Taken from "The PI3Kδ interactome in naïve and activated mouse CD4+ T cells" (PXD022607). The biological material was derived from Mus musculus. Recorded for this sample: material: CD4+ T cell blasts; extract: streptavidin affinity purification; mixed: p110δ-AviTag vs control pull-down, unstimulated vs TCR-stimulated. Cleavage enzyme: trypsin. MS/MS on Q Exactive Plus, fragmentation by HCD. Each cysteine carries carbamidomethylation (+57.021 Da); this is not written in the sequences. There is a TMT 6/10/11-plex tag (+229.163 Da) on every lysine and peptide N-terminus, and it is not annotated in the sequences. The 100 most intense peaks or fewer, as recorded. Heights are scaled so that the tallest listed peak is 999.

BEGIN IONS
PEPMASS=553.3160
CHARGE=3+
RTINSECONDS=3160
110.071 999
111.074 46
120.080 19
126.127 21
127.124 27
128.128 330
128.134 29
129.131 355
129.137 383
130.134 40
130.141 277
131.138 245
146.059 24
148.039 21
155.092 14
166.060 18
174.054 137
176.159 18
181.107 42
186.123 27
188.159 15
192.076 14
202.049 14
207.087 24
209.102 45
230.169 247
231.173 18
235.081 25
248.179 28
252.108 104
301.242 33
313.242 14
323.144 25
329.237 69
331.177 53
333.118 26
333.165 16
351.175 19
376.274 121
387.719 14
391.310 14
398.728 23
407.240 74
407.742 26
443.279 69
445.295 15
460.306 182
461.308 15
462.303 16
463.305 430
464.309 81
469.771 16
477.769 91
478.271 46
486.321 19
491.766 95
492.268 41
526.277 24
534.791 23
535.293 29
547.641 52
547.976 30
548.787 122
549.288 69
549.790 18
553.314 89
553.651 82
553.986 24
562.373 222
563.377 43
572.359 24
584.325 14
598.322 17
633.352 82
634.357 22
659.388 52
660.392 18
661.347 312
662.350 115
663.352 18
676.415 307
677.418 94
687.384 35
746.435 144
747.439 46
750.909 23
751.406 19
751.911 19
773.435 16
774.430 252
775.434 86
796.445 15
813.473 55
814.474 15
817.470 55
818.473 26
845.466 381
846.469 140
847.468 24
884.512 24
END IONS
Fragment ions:
| m/z | ion |
|---|---|
| 376.274 | y1 +K |
| 463.305 | y2 +S |
| 562.373 | y3 +V |
| 676.415 | y4 +N |
| 813.473 | y5 +H |
| 407.240 | y5^2 |
| 884.512 | y6 +A |
| 329.237 | b1 +V |
| 443.279 | b2 +N |
| 661.347 | b3 +W[Dioxidation] |
| 774.430 | b4 +L |
| 845.466 | b5 +A |
| 491.766 | b6^2 +H |
| 548.787 | b7^2 +N |
| 598.322 | b8^2 +V |
| 445.295 | y2-H2O |
| 659.388 | y4-NH3 |
| 796.445 | y5-NH3 |
| 398.728 | y5-NH3^2 |
| 301.242 | a1 |
| 633.352 | a3 |
| 746.435 | a4 |
| 817.470 | a5 |
| 547.641 | prec-NH3^3 |
| 553.314 | prec^3 |
| 181.107 | int(AH-CO) |
| 209.102 | int(AH) |
| 252.108 | int(HN) |
| 323.144 | int(AHN) |
| 333.118 | int(NW[Dioxidation]) |
| 351.175 | int(HNV) |
| 110.071 | imm H |
| 230.169 | whole tag |
| 126.127 | reporter |
| 127.124 | reporter |
| 128.128 | reporter |
| 128.134 | reporter |
| 129.131 | reporter |
| 129.137 | reporter |
| 130.134 | reporter |
| 130.141 | reporter |
| 131.138 | reporter |
| 111.074 | imm H M+1 |
| 231.173 | whole tag M+1 |
| 407.742 | y5^2 M+1 |
| 464.309 | y2 M+1 |
| 492.268 | b6^2 M+1 |
| 547.976 | prec-NH3^3 M+1 |
| 549.288 | b7^2 M+1 |
| 549.790 | b7^2 M+2 |
| 553.651 | prec^3 M+1 |
| 553.986 | prec^3 M+2 |
| 563.377 | y3 M+1 |
| 634.357 | a3 M+1 |
| 660.392 | y4-NH3 M+1 |
| 662.350 | b3 M+1 |
| 663.352 | b3 M+2 |
| 677.418 | y4 M+1 |
| 747.439 | a4 M+1 |
| 775.434 | b4 M+1 |
| 814.474 | y5 M+1 |
| 818.473 | a5 M+1 |
| 846.469 | b5 M+1 |
| 847.468 | b5 M+2 |
Possible identities: {"VNW[Dioxidation]LAHNVSK": "90%"}
Formula: C69[13C]8H122N18[15N]2O20 | Intensity explained: 87% | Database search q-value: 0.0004